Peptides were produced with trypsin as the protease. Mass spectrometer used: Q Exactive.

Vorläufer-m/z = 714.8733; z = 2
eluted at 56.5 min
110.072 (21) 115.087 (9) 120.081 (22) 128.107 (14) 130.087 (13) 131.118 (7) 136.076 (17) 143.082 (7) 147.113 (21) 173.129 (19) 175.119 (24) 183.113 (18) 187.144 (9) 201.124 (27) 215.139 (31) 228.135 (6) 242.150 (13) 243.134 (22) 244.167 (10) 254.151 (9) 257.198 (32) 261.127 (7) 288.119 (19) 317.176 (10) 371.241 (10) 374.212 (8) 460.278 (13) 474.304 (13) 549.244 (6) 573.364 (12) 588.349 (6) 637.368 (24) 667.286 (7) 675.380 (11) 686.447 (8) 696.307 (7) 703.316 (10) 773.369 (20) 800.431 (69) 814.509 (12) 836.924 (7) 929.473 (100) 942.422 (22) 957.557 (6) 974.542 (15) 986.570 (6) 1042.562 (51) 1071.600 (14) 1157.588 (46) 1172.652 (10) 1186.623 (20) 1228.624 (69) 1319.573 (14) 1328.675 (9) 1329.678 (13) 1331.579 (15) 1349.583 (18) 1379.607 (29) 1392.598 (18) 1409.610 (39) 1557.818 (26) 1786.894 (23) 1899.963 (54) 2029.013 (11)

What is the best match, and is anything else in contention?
{"VTADIEYYSVLR": "very high, 99%"}

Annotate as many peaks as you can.
imm. Y (136.076); a2 (173.129); y1 (175.119); b2-H2O (183.113); b2 (201.124); a3 (244.167); b3-H2O (254.151); internal TAD (288.119); y4 (474.304); y5 (637.368); y6 (800.431); y7 (929.473); y8 (1042.562); y9 (1157.588); y10 (1228.624); y11 (1329.678)
Probable co-eluting peptide: IELNDTNRPDLWSTAGLAR/3 at m/z 714.70, with b2 (243.134); y6 (588.349); y7 (675.380); y9 (974.542); y11 (1186.623); y14 (1557.818); y16 (1786.894); y17 (1899.963); y18 (2029.013)